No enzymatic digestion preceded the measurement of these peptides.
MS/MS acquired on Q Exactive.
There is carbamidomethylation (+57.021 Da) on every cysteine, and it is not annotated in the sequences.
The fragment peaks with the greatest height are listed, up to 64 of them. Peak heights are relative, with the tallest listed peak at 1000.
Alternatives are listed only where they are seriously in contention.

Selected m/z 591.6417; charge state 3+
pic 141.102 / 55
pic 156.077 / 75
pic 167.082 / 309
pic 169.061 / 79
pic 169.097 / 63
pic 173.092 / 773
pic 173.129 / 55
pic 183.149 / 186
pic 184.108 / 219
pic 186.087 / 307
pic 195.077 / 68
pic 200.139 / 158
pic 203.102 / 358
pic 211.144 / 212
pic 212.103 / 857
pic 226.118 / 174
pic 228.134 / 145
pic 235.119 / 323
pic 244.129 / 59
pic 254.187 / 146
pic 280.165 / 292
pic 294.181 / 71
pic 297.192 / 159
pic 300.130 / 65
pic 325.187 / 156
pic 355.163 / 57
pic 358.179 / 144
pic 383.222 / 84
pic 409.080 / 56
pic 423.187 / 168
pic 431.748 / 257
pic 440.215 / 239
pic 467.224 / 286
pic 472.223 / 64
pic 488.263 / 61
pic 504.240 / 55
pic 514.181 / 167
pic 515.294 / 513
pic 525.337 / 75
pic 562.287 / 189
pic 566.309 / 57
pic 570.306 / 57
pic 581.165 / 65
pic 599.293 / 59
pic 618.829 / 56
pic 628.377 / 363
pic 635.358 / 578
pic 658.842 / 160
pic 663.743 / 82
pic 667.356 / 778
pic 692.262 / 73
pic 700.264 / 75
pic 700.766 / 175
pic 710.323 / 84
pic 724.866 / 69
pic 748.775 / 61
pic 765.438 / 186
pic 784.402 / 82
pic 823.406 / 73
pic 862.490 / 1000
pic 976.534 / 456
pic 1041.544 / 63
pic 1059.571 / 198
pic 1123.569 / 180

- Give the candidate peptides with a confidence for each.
  PNLDPLM[+15.9949]NPHIRVGPS
Conf.: 0.99

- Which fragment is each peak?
  203.102 is y2+ +PS, 515.294 is y5+ +RVG, 628.377 is y6+ +I, 765.438 is y7+ +H, 383.222 is y7++, 862.490 is y8+ +P, 431.748 is y8++, 976.534 is y9+ +N, 1123.569 is y10+ +M[+15.9949], 562.287 is y10++, 618.829 is y11++ +L, 667.356 is y12++ +P, 724.866 is y13++ +D, 212.103 is b2+ +PN, 325.187 is b3+ +L, 440.215 is b4+ +D, 1059.571 is y10-CH4SO+, 635.358 is y12-CH4SO++, 658.842 is y12-NH3++, 195.077 is b2-NH3+, 423.187 is b4-NH3+, 184.108 is a2+, 297.192 is a3+, 570.306 is precursor-CH4SO+++, 183.149 is int PL-CO, 200.139 is int NL-CO, 211.144 is int PL, 228.134 is int NL, 235.119 is int PH, 358.179 is int PLM[+15.9949], 472.223 is int PLM[+15.9949]N

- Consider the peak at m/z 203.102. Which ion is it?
  m/z 203.102 corresponds to y2+, i.e. the last 2 residues (PS), charge 1+.